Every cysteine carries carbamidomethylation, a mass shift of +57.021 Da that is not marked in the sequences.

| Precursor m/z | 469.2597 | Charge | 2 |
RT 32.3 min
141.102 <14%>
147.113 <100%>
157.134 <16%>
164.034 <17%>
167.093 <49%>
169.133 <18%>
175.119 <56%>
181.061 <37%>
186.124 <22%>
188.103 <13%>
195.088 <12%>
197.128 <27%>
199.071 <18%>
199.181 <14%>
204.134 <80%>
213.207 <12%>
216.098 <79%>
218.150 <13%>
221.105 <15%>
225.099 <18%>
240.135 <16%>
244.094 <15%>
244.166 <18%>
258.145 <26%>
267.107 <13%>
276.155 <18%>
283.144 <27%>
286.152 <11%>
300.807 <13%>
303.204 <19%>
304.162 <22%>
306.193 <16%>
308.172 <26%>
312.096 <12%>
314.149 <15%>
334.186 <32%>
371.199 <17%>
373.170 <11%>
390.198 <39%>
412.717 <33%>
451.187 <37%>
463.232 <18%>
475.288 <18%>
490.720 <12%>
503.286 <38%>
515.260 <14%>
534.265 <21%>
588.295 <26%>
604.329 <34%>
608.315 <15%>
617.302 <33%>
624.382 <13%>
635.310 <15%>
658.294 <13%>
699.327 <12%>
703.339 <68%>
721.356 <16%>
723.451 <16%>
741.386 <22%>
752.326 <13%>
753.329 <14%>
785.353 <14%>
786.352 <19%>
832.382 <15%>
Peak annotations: y1+ (147.113); y2+ (204.134); y3+ (303.204); y5+ (475.288); y6+ (604.329); y7+ (741.386); y7++ (371.199); b2+ (197.128); b3+ (334.186); b4+ (463.232); b5+ (534.265); b6+ (635.310); y2-H2O+ (186.124); b6-H2O+ (617.302); a2+ (169.133); a3+ (306.193); internal-TVG-H2O (240.135); internal-TVG (258.145)
Top candidate: [Delta:H(2)C(2)]-LGHEATVGK
ID confidence: likely
Alternatives: none found
Observed mass: 936.505 Da

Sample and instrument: The sample material stems from Rattus norvegicus. Sample conditions: strain: Sprague-Dawley; material: liver; treatment: disulfiram; dose: 100 mg/kg body weight; medium: standard diet; time: 12 weeks. Peptides were produced with trypsin as the protease. Run on Q Exactive, fragmented with HCD.